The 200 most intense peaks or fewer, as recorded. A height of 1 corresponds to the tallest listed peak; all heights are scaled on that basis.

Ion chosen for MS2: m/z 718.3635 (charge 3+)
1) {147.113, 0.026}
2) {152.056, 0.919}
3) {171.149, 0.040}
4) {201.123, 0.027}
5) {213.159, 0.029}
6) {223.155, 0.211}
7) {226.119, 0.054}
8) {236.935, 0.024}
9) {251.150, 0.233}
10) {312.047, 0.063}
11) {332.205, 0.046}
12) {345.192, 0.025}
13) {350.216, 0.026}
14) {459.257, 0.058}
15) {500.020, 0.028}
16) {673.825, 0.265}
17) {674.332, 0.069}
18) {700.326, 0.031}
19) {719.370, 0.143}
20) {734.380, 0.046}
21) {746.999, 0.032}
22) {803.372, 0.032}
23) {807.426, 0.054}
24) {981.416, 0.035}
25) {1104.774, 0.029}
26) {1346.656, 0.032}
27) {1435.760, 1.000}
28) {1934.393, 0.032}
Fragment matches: y1 = 147.113, y5 = 459.257, y7 = 734.380, y12 = 1346.656, y12²⁺ = 673.825, y15²⁺ = 803.372, b2 = 251.150, b3 = 350.216, b8 = 807.426, b3-H2O = 332.205, a2 = 223.155, internal PAG = 226.119, y12²⁺ 13C = 674.332
First choice: HLVVVSGDPQYSHFQPAGSK [highly likely]
Monoisotopic mass: 2152.0702 Da; Bonds covered: 7 of 19; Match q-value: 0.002; Taxon: Caenorhabditis elegans; Neutral mass: 2152.069 Da

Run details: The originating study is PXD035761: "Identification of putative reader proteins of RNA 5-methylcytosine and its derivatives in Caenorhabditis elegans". In terms of species, the sample is from Caenorhabditis elegans. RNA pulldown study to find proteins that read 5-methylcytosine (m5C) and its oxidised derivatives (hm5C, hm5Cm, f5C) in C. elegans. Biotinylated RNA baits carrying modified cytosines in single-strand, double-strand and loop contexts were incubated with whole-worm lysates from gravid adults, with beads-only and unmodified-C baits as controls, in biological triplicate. Recorded for this sample: material: whole worm lysate, RNA bait pulldown; time: gravid adult; medium: NGM plates with E. coli HB101. The protease used was trypsin. Source instrument: Q Exactive. Where isotope peaks gave a fragment's charge, it was converted to its singly charged m/z.